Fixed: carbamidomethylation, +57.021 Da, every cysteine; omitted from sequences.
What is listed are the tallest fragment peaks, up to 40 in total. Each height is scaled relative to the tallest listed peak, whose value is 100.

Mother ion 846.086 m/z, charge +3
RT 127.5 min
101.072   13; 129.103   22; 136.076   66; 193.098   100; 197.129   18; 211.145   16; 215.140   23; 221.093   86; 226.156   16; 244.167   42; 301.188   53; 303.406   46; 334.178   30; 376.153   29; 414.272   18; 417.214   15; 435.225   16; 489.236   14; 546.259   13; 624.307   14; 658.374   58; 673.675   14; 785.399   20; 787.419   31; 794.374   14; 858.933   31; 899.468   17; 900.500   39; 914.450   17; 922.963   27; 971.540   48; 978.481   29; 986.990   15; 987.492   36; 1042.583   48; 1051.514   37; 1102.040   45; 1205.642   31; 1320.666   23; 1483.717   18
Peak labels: 244.167 y2 +PK; 301.188 y3 +G; 414.272 y4 +L; 899.468 y8; 785.399 y13++; 858.933 y14++ +F; 922.963 y15++ +Q; 986.990 y16++ +Q; 1051.514 y17++ +E; 1102.040 y18++ +T; 221.093 b2 +GY; 334.178 b3 +L; 435.225 b4 +T; 129.103 y1-H2O; 226.156 y2-H2O; 914.450 y15-NH3++; 978.481 y16-NH3++; 417.214 b4-H2O; 546.259 b5-H2O; 193.098 a2; 197.129 int LT-H2O; 215.140 int LT; 101.072 immonium Q; 136.076 immonium Y; 987.492 y16++ M+1
Sequences that fit:
1) GYLTEQQFNDWVRPEQMLGPK (prob. 0.99)
Modifications: none
Calculated monoisotopic mass: 2535.2216 Da
Explained intensity: 64%
Bond coverage: 11 of 20
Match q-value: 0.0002
Protein: fumarate hydratase (Fum1, Q8SXM1)
Location: 475-495
Taxon: Drosophila melanogaster
Residues whose order the peaks leave open: G1-Y2, N9-R13, P14-M17, P20-K21

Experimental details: The sample originates from Drosophila melanogaster. The proteins were cleaved with trypsin. Ions fragmented via HCD.